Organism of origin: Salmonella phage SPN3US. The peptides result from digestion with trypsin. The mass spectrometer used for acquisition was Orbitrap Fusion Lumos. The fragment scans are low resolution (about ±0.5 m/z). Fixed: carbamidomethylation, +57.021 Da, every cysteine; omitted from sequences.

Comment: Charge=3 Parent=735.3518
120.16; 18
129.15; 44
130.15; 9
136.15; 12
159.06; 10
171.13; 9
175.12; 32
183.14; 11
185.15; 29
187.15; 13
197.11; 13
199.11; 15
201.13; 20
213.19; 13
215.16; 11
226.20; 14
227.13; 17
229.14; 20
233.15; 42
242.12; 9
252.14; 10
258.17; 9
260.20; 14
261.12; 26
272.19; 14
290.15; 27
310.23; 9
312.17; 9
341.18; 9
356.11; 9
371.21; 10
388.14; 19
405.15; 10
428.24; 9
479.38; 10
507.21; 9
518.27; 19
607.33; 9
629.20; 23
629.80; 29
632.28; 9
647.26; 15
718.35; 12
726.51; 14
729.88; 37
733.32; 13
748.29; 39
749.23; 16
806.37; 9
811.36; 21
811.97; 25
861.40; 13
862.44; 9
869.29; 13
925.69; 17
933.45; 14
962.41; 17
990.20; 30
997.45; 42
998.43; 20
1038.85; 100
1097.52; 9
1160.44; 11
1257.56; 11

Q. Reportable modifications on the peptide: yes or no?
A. The answer is no.

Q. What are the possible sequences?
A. {"MKQPEEELQETLTELDDR": "very strong"}

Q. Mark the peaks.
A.
m/z 175.12: y(1)
m/z 242.12: b(2)-H2O
m/z 260.20: b(2)
m/z 290.15: y(2)
m/z 388.14: b(3)
m/z 405.15: y(3)
m/z 518.27: y(4)
m/z 647.26: y(5)
m/z 748.29: y(6)
m/z 749.23: y(6) iso1
m/z 861.40: y(7)
m/z 862.44: y(7) iso1
m/z 962.41: y(8)